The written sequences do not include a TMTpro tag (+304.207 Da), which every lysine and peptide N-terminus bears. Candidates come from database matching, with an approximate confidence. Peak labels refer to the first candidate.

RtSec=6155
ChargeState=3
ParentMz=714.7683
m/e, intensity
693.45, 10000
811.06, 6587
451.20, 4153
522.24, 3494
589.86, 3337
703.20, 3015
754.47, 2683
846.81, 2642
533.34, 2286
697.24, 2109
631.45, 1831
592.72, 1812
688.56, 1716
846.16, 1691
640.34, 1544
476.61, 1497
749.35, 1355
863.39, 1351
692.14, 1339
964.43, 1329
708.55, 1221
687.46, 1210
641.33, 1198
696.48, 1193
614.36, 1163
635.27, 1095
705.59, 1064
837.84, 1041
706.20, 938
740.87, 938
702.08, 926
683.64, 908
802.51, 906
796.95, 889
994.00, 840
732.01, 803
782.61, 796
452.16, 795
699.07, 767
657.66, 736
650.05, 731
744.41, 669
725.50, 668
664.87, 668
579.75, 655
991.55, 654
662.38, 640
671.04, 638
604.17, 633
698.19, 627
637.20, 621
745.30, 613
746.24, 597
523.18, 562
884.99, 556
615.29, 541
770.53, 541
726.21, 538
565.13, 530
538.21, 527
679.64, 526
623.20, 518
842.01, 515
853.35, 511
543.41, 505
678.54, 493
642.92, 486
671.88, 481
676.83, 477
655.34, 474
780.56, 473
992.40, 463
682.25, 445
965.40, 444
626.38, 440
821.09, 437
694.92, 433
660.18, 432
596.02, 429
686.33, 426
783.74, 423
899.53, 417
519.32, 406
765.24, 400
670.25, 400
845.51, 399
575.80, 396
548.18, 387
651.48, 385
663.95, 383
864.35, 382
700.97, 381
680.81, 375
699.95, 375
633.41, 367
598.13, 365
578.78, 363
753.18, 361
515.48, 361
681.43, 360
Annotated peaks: [(451.20, "y1 +K"), (522.24, "y2 +A"), (635.27, "y3 +L"), (749.35, "y5 +GG"), (863.39, "y6 +N"), (964.43, "y7 +T"), (687.46, "b4"), (533.34, "b7²⁺ +HQL"), (589.86, "b8²⁺ +L"), (640.34, "b9²⁺ +T"), (697.24, "b10²⁺ +N"), (754.47, "b12²⁺ +GG"), (811.06, "b13²⁺ +L"), (631.45, "b9-H2O²⁺"), (452.16, "y1+i"), (523.18, "y2+i"), (864.35, "y6+i"), (965.40, "y7+i")]
Plausible peptides: {"PTAIHQLLTNGGLAK": "high, 99%"}
PTMs: only the fixed ones
Molecular formula: C84[13C]14H166N22[15N]4O26
Precursor error: +0.6 ppm
Bonds covered: 8 of 14
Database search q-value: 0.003
Taxon: Homo sapiens
Order not shown by the fragments: P1-I4, H5-L7

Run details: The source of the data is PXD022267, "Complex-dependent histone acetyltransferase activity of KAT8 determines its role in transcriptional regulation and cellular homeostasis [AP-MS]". The specimen is from Homo sapiens. The sample: strain: THP-1; material: cells, anti-FLAG immunoprecipitate; treatment: anti-FLAG pull-down; mixed bait: parental, FLAG-KANSL2, FLAG-KANSL3, FLAG-KAT8. Digested with trypsin. Precursors were fragmented using CID; instrument: Orbitrap Fusion Lumos. MS2 resolution: low (0.5 m/z tolerance).